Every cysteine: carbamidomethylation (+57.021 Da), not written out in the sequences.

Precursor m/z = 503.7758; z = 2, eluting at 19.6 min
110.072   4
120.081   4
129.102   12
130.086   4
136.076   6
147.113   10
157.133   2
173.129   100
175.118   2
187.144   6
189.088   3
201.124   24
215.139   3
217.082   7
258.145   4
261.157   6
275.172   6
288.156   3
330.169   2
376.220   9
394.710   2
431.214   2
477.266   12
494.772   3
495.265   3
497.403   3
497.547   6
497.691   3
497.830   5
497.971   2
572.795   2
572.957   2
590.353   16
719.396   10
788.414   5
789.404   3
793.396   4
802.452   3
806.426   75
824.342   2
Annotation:
147.113	y(1) +K
275.172	y(2) +Q
376.220	y(3) +T
477.266	y(4) +T
590.353	y(5) +L
719.396	y(6) +E
806.426	y(7) +S
201.124	b(2) +SL
288.156	b(3) +S
129.102	y(1)-H2O
130.086	y(1)-NH3
258.145	y(2)-NH3
788.414	y(7)-H2O
789.404	y(7)-NH3
394.710	y(7)-H2O++
173.129	a(2)
494.772	precursor-H2O++
495.265	precursor-NH3++
187.144	int(LT-CO)
189.088	int(SE-CO)
215.139	int(LT)
217.082	int(SE)
330.169	int(LSE)
431.214	int(SELT)
Shortlist:
1. SLSELTTQK (99%)
Modified residues: none | Elemental formula: C42H75N11O17 | Precursor mass error: +2.8 ppm | Bonds covered: 7 of 8 | Taxon: Mus musculus | Observed mass: 1005.537 Da | Residues the ladder does not order: S1-L2

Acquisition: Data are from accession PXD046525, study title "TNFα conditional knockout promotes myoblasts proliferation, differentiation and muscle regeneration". Organism: Mus musculus. Conditions of this sample: material: primary myoblasts; genotype: floxed control (Tnf flox); time: 2 days differentiation; extract: cytoplasmic protein fraction. Peptides were generated by digestion with trypsin. The fragmentation method was HCD, and the measurements were made on Orbitrap Exploris 480.